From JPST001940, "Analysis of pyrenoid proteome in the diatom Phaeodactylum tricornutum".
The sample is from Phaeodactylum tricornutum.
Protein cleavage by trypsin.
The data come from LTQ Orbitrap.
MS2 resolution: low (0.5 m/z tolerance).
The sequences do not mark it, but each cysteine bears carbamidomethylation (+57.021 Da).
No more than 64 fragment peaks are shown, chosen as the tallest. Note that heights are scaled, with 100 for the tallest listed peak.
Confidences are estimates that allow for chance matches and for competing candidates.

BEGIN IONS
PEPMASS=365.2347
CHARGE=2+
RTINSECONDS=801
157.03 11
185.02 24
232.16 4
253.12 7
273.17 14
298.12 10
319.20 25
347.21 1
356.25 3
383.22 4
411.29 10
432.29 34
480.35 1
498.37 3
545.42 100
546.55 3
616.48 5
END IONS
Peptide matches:
1. LALISGR (98%)
PTMs: none
Formula: C32H60N10O9
Mass error: +0.5 ppm
Protein: Gfo/Idh/MocA-like oxidoreductase N-terminal domain-containing protein (PHATRDRAFT_49287, B7GA38)
Position in protein: 894-900
Species: Phaeodactylum tricornutum
Neutral mass: 728.455 Da
Residues whose order the peaks leave open: G6-R7
Fragment annotation:
157.03	a2+ or y1-H2O+
185.02	b2+
232.16	y2+
273.17	y5++
298.12	b3+
319.20	y3+
356.25	prec-H2O++
411.29	b4+
432.29	y4+
480.35	b5-H2O+
498.37	b5+
545.42	y5+
546.55	y5+ isotope
616.48	y6+